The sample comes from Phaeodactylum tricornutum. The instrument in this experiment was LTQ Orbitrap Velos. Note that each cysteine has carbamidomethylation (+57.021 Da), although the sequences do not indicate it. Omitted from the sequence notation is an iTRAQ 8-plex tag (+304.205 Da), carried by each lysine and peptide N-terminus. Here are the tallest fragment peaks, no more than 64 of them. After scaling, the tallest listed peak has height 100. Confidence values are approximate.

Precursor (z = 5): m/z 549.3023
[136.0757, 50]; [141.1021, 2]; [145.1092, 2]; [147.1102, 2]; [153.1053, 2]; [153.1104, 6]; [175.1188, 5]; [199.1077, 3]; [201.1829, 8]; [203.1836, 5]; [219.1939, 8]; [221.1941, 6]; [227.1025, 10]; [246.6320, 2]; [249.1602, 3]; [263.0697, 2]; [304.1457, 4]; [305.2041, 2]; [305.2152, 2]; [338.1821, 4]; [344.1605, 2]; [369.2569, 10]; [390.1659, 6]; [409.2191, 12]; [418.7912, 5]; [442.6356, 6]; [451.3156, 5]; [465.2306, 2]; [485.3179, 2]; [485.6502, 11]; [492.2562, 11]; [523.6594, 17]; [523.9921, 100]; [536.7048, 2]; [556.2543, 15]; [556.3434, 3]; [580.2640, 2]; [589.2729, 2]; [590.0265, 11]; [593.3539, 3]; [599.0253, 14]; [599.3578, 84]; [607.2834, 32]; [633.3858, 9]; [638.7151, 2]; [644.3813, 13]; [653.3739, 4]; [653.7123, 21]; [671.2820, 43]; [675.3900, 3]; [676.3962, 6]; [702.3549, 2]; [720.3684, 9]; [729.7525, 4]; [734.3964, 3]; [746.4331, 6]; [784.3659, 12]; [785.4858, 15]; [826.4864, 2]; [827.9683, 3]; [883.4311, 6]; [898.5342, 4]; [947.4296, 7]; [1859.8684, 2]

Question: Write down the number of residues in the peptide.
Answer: It has 15 residues.

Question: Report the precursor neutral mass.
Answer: 2741.475 Da, obtained as 5 × (m/z − 1.00728).

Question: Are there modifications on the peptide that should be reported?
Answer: Affirmative: oxidation on M12.

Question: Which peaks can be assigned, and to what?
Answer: immonium Y at 136.0757, y1 at 175.1188, PE-CO internal at 199.1077, PE internal at 227.1025, DM(ox) internal at 263.0697, tag ion at 305.2152, y2 at 338.1821, b1 2+ at 369.2569, PEY internal at 390.1659, y3 at 409.2191, b2 2+ at 418.7912, b4 3+ at 442.6356, b5 3+ at 485.6502, y4-CH4SO at 492.2562, b6 3+ at 523.9921, y4 at 556.2543, b7 3+ at 556.3434, b8 3+ at 599.3578, y5-CH4SO at 607.2834, b9 3+ at 653.7123, y5 at 671.2820, y6-CH4SO at 720.3684, b11 3+ at 729.7525, GKED internal at 734.3964, y6 at 784.3659, b6 2+ at 785.4858, y7-CH4SO at 883.4311, b8 2+ at 898.5342, y7 at 947.4296

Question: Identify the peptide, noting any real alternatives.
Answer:
1) KVGKEDPEYIDM(ox)AYR: 99%

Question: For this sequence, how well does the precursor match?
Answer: By calculation the m/z is 549.3038, which means an error of -2.7 ppm.

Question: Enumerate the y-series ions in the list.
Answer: y1, y2, y3, y4, y5, y6 and y7.

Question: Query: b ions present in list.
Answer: b1, b2, b4, b5, b6, b7, b8, b9 and b11.

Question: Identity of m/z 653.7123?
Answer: That's b9 3+ at m/z 653.7123, in other words the first 9 residues (KVGKEDPEY), charge 3+.